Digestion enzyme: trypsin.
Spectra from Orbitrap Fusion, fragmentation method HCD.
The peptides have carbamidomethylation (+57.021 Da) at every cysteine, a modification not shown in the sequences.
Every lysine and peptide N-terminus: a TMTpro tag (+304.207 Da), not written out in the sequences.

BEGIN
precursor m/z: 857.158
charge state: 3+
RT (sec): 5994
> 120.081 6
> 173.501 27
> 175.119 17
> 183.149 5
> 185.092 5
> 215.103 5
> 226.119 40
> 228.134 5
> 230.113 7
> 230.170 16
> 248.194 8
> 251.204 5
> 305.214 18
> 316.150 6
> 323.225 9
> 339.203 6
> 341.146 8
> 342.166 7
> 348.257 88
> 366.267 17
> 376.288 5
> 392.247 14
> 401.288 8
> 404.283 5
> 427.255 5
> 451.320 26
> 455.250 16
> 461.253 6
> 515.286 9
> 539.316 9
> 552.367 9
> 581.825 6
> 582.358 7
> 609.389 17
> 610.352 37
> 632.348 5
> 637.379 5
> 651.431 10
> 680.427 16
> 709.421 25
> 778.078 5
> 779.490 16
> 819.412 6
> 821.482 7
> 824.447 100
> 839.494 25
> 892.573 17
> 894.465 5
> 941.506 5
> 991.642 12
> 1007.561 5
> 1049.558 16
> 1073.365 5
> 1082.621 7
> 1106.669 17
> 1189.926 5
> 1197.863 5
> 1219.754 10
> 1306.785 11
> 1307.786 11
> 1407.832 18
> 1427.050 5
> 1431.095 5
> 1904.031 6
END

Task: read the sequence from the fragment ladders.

The precursor is at m/z 857.158, its charge is 3+, and its neutral mass is 2568.452 Da.

y ladder from the C-terminus, baseline water + proton = 19.018:
y1 175.119: +156.101 = R
y3 401.288: +226.169 = tentatively L/I + L/I
y5 651.431: +250.143 = a gap that fits H + L/I (order open)
y6 779.490: +128.059 = Q
y7 892.573: +113.083 = L/I
y8 991.642: +99.069 = V
y9 1106.669: +115.027 = D
y10 1219.754: +113.085 = L/I
y11 1306.785: +87.031 = S
y12 1407.832: +101.047 = T
The gap from the last y ion to the whole peptide (MH+) is 1161.63, which corresponds to an open gap

Stepping through the b ions from the N-terminus, beginning from a proton (1.007):
b1 392.247: +391.240 = S with the terminal +304.21
b2 539.316: +147.069 = F
b3 610.352: +71.036 = A
b4 709.421: +99.069 = V
b5 824.447: +115.026 = D
b7 1049.558: +225.111 = a gap that fits P + Q (order open)

b 1049.558 plus y 1407.832 differs from the neutral mass plus two protons by 113.08 = L/I

These steps get as far as SFAVD<225.111>LTSLDVLQ<250.143><226.169>R, leaving the gaps open. L is written for L/I.

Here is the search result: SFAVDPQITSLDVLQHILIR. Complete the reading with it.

PQ accounts for the 225.111 gap (calc. 225.111).
HI accounts for the 250.143 gap (calc. 250.143).
LI accounts for the 226.169 gap (calc. 226.168).
Whole peptide: calculated 2568.460 Da, measured 2568.452.

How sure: 99%
Peak assignments: 120.081 -> imm. F, 175.119 -> y1, 215.103 -> VD internal, 226.119 -> PQ internal, 305.214 -> cleaved tag, 316.150 -> SLD internal, 339.203 -> PQI internal, 341.146 -> DPQ internal, 392.247 -> b1, 401.288 -> y3, 539.316 -> b2, 582.358 -> a3, 610.352 -> b3, 651.431 -> y5, 709.421 -> b4, 779.490 -> y6, 824.447 -> b5, 892.573 -> y7, 991.642 -> y8, 1049.558 -> b7, 1106.669 -> y9, 1219.754 -> y10, 1306.785 -> y11, 1307.786 -> y11 13C, 1407.832 -> y12